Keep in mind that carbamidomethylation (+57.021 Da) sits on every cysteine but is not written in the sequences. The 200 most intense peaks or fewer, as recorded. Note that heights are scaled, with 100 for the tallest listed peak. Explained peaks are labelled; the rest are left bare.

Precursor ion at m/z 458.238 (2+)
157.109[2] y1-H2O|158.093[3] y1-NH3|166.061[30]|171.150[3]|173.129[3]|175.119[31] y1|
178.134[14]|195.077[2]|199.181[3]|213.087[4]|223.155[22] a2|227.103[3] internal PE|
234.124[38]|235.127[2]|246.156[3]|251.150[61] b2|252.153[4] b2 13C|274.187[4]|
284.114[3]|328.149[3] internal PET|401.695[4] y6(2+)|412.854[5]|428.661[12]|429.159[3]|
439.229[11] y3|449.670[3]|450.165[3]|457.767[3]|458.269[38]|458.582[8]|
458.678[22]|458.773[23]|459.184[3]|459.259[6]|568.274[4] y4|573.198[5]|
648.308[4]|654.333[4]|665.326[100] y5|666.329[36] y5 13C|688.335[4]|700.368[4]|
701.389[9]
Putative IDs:
1) LHPETYR	confident
Mods: none | Molecular formula: C41H62N12O12 | Intensity explained: 51% | Cleavages seen: 5 of 6 | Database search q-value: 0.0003 | Source protein: Adenosine 5'-phosphosulfate reductase (cysH, O05927) | Protein's organism: Pseudomonas aeruginosa | Order not fixed by the main ion series: T5-Y6

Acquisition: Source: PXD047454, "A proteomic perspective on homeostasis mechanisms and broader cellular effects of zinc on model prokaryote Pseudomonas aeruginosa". Sampled organism(s): Pseudomonas aeruginosa PAO1. Experimental condition: material: cells; medium: M9 minimal medium; time: 16 h (mid-log phase). Protease for the digest: trypsin. The mass spectrometer was Q Exactive.